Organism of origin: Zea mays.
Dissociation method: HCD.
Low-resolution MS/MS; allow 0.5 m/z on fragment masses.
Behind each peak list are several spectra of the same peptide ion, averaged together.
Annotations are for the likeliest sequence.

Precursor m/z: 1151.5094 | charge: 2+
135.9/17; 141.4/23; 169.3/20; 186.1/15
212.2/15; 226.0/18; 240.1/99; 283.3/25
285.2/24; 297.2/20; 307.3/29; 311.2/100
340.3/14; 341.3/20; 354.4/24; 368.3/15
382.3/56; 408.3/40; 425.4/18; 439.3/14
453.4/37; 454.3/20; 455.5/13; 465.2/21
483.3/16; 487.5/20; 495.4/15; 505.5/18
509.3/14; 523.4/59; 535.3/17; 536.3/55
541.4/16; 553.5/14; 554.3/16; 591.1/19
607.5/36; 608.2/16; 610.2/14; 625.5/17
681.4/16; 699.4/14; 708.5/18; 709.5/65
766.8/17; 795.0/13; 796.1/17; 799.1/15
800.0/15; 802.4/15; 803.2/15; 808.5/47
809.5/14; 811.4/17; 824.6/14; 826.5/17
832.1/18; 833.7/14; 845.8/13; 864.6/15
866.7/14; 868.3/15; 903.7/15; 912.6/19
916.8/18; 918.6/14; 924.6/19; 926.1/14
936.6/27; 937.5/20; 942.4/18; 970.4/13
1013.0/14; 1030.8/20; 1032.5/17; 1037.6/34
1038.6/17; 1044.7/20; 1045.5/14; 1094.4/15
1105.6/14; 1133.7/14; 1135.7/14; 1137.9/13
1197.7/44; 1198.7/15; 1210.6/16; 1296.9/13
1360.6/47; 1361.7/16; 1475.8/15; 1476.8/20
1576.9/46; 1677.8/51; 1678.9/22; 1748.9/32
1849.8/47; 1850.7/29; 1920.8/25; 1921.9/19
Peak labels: 307.3 = y2, 408.3 = y3, 523.4 = y4, 709.5 = y5, 808.5 = y6, 936.6 = y7, 1037.6 = y8, 1197.7 = y9, 1360.6 = y10, 1475.8 = y11, 1576.9 = y12, 1677.8 = y13, 1748.9 = y14, 1849.8 = y15, 1920.8 = y16, 169.3 = b2, 240.1 = b3, 311.2 = b4, 382.3 = b5, 453.4 = b6, 554.3 = b7, 625.5 = b8, 942.4 = b11, 1105.6 = b12, 918.6 = y7-H2O, 536.3 = b7-H2O, 607.5 = b8-H2O, 708.5 = b9-H2O, 924.6 = b11-H2O, 1476.8 = b15-H2O, 141.4 = a2, 212.2 = a3, 283.3 = a4, 354.4 = a5, 425.4 = a6, 937.5 = y7 M+1, 1038.6 = y8 M+1, 1198.7 = y9 M+1, 1361.7 = y10 M+1, 1678.9 = y13 M+1, 1850.7 = y15 M+1, 1921.9 = y16 M+1
Possible peptides:
1) PAAAAATATTDYC(cam)TQVWDTC(cam)K | very strong
Modifications: carbamidomethylation on C13 and carbamidomethylation on C20
Molecular formula: C97H148N26O35S2
Share of listed intensity explained: 60%
Backbone bonds with an ion: 18 of 20
Order not shown by the fragments: P1-A2, C20-K21